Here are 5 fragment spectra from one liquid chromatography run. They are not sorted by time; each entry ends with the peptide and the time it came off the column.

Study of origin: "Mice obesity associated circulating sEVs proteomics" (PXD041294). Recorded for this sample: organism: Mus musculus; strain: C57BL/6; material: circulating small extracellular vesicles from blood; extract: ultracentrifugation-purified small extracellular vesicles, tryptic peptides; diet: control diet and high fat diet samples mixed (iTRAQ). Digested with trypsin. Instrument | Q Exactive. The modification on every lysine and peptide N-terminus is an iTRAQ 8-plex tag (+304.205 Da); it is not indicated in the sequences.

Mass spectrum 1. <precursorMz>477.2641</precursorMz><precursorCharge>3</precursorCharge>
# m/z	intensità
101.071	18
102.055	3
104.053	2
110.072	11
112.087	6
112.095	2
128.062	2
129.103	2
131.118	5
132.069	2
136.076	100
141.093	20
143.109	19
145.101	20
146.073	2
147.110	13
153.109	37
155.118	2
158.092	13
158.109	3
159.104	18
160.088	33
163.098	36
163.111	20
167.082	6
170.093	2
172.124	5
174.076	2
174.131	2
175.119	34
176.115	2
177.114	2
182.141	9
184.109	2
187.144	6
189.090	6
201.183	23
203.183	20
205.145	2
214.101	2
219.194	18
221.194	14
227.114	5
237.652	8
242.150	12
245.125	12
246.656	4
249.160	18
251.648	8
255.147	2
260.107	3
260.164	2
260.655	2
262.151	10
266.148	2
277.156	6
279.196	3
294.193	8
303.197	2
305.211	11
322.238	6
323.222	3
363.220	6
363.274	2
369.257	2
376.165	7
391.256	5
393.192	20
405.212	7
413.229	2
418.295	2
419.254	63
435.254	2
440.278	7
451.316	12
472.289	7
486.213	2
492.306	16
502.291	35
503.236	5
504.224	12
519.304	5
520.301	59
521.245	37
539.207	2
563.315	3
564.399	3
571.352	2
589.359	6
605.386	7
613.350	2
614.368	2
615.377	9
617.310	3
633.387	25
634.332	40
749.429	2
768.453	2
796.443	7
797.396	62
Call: NTLYLQMSR
Confidence: 99%
Interpreted peaks: Imm-Q at 101.071, Imm-M at 104.053, Imm-R-NH3 at 112.087, Imm-Y at 136.076, y1-NH3 at 158.092, y1 at 175.119, internal-LQ at 242.150, y2-NH3 at 245.125, internal-LY-CO at 249.160, internal-QM at 260.107, y2 at 262.151, internal-LY at 277.156, cleaved tag at 305.211, y3-NH3 at 376.165, a1 at 391.256, y3 at 393.192, internal-YLQ at 405.212, b1 at 419.254, a2 at 492.306, b2-H2O at 502.291, y4-H2O at 503.236, y4-NH3 at 504.224, b2 at 520.301, y4 at 521.245, a3 at 605.386, b3-H2O at 615.377, y5-NH3 at 617.310, b3 at 633.387, y5 at 634.332, a4 at 768.453, b4 at 796.443, y6 at 797.396
Recorded at 30.8 min

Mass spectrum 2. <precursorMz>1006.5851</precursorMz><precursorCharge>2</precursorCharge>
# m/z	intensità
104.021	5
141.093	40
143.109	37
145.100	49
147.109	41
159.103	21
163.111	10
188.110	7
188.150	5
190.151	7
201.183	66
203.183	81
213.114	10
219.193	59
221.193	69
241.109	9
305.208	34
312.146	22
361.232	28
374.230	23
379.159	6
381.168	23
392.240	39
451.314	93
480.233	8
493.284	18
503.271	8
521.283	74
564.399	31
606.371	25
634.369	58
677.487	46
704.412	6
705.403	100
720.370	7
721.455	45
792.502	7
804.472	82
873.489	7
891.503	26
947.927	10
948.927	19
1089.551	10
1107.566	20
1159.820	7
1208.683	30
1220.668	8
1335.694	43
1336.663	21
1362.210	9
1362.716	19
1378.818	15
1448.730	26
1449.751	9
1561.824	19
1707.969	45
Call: SELAVSSELDLLK
Confidence: 99%
Interpreted peaks: b1 at 392.240, y1 at 451.314, a2 at 493.284, b2-H2O at 503.271, b2 at 521.283, y2 at 564.399, a3 at 606.371, b3 at 634.369, y3 at 677.487, b4 at 705.403, y4 at 792.502, b5 at 804.472, b6-H2O at 873.489, b6 at 891.503, b8-H2O at 1089.551, b8 at 1107.566, y8 at 1208.683, b9 at 1220.668, b10 at 1335.694, y10 at 1378.818, b12 at 1561.824
Recorded at 46.4 min

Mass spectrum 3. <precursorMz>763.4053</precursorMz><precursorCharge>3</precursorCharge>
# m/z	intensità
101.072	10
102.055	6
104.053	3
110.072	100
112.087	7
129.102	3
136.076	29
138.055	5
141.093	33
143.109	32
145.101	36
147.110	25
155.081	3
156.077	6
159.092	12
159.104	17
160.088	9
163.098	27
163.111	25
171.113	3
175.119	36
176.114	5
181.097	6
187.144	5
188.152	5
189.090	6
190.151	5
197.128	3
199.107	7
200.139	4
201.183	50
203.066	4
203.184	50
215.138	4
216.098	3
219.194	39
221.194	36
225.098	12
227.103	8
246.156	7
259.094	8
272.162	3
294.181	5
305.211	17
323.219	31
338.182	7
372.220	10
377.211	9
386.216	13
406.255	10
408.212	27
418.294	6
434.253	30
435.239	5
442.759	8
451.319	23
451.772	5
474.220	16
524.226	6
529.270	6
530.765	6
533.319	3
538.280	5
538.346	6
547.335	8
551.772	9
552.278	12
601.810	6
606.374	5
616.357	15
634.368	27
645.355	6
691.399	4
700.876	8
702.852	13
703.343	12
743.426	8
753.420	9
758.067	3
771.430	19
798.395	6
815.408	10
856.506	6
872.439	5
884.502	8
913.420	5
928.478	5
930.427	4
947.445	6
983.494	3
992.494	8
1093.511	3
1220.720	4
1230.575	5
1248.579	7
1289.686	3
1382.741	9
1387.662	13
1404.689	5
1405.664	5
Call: ELSHLPTLYDYSAYRR
Confidence: 99%
Interpreted peaks: Imm-E at 102.055, Imm-H at 110.072, Imm-R-NH3 at 112.087, Imm-Y at 136.076, y1 at 175.119, cleaved tag at 305.211, internal-LSH at 338.182, b4-H2O++ at 377.211, b4++ at 386.216, a1 at 406.255, y6++ at 408.212, b1 at 434.253, b5++ at 442.759, b2 at 547.335, y13+++ at 552.278, a3 at 606.374, b3-H2O at 616.357, b3 at 634.368, y11++ at 702.852, a4 at 743.426, b4-H2O at 753.420, b4 at 771.430, y6-NH3 at 798.395, y6 at 815.408, b5 at 884.502, y7-NH3 at 913.420, y7 at 930.427, y8 at 1093.511, y11-NH3 at 1387.662, y11 at 1404.689
Recorded at 37.4 min

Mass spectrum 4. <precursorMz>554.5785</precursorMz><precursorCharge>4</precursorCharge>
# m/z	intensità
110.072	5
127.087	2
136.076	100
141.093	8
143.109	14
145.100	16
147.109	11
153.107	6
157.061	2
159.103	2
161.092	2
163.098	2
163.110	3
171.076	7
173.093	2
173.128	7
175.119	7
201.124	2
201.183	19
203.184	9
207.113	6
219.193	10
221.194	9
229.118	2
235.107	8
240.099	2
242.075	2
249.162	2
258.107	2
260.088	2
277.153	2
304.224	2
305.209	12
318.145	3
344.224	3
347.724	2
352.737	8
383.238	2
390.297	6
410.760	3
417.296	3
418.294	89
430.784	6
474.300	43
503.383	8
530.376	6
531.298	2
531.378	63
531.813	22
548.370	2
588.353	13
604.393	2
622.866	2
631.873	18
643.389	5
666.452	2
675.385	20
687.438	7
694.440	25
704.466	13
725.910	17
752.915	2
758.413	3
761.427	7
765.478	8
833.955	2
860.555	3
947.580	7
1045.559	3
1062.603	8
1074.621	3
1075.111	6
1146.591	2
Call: LIYATSSLDSGVPKR
Confidence: 99%
Interpreted peaks: Imm-Y at 136.076, internal-AT at 173.093, internal-SL-CO at 173.128, y1 at 175.119, internal-SL at 201.124, internal-YA-CO at 207.113, internal-LD at 229.118, internal-YA at 235.107, internal-DSG-H2O at 242.075, internal-DSG at 260.088, internal-IY at 277.153, cleaved tag at 305.209, y3-NH3++ at 344.224, y3++ at 352.737, a1 at 390.297, b1 at 418.294, y5++ at 430.784, y6++ at 474.300, a2 at 503.383, b2 at 531.378, y7++ at 531.813, y8++ at 588.353, y9-H2O++ at 622.866, y9++ at 631.873, a3 at 666.452, y10++ at 675.385, y3-NH3 at 687.438, b3 at 694.440, y3 at 704.466, y11++ at 725.910, y12-NH3++ at 752.915, y12++ at 761.427, b4 at 765.478, y13-H2O++ at 833.955, y5 at 860.555, y6 at 947.580, y7 at 1062.603
Recorded at 37.2 min

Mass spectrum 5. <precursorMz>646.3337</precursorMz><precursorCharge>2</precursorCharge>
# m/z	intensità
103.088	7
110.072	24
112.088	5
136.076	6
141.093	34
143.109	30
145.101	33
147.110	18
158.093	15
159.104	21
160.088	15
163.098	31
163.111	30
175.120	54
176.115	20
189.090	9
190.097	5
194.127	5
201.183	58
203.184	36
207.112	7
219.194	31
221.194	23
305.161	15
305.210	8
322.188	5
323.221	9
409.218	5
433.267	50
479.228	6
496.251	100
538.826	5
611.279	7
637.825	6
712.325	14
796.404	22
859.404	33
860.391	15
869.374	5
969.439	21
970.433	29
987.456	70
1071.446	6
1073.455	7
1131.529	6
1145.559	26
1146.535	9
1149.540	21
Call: QFTDSSFR
Confidence: 99%
Interpreted peaks: Imm-R-NH3 at 112.088, y1-NH3 at 158.093, y1 at 175.120, y2-NH3 at 305.161, cleaved tag at 305.210, y2 at 322.188, y3 at 409.218, b1 at 433.267, y4-NH3 at 479.228, y4 at 496.251, y5 at 611.279, parent-NH3++ at 637.825, y6 at 712.325, b4 at 796.404, y7 at 859.404
Recorded at 23.9 min